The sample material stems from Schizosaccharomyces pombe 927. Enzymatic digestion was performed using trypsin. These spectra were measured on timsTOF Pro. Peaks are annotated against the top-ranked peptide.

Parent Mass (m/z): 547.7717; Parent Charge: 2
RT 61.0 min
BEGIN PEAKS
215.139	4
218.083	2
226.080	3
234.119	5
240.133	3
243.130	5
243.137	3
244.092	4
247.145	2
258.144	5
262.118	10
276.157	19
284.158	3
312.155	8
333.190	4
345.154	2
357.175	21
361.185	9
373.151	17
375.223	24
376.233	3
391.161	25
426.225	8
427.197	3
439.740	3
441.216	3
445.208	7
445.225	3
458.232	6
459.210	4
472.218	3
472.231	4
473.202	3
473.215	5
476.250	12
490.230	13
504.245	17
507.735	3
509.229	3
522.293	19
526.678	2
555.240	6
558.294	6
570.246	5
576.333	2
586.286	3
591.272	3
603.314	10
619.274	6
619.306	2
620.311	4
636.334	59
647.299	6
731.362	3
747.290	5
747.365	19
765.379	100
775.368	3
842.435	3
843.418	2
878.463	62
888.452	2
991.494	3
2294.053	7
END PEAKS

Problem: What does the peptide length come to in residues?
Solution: It contains 9 residues.

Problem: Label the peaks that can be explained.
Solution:
- 276.16: y2 +EK
- 375.22: y3 +V
- 522.29: y4 +F
- 636.33: y5 +N
- 765.38: y6 +E
- 878.46: y7 +L
- 439.74: y7++
- 459.21: b4
- 258.14: y2-H2O
- 619.31: y5-NH3
- 747.37: y6-H2O
- 312.16: b3-H2O
- 555.24: b5-H2O
- 215.14: internal TL
- 226.08: internal EN-H2O
- 244.09: internal EN
- 247.15: internal FV
- 262.12: internal NF
- 357.18: internal LEN
- 361.19: internal NFV
- 373.15: internal ENF-H2O
- 391.16: internal ENF
- 490.23: internal ENFV
- 504.25: internal LENF

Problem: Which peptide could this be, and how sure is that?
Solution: {"DTLENFVEK": "99%"}

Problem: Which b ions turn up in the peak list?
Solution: b4.

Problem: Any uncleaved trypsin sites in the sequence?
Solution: No missed cleavages.

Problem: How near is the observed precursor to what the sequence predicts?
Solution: Taking 547.7719 as the calculated m/z, the error equals -0.3 ppm.